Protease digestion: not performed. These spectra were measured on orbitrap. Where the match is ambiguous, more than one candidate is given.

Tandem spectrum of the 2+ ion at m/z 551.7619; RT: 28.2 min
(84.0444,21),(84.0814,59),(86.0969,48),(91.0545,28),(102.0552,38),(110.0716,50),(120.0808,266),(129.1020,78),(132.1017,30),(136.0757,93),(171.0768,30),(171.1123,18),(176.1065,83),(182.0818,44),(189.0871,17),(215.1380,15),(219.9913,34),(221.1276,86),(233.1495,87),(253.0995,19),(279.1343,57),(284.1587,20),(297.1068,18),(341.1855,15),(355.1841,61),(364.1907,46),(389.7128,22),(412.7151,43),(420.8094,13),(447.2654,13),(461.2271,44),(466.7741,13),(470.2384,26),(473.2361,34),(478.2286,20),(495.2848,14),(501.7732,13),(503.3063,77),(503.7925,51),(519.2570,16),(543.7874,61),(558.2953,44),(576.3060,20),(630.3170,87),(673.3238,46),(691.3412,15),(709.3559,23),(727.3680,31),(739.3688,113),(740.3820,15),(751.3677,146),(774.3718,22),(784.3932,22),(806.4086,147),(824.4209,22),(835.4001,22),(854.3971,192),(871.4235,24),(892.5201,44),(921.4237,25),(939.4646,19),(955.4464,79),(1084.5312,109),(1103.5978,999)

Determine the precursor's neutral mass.
1101.509 Da, where the mass equals 2 times (m/z − 1.00728).

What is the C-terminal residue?
It is tyrosine (Y).

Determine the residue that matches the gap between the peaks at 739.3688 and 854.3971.
The step is 115.0283; aspartate (D) has residue mass 115.0269 and matches it.

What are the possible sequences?
FTDARSKDY
Certainty: near certain

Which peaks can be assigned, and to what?
84.0814 -> immonium K-NH3, 120.0808 -> immonium F, 136.0757 -> immonium Y, 182.0818 -> y1, 221.1276 -> a2, 297.1068 -> y2, 461.2271 -> b8^2, 478.2286 -> y8^2, 739.3688 -> y6, 806.4086 -> b7, 854.3971 -> y7, 955.4464 -> y8

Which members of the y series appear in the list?
y1, y2, y6, y7 and y8.

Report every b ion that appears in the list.
b7 and b8.

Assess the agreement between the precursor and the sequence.
Calculated m/z 551.7618 implies an error of +0.1 ppm.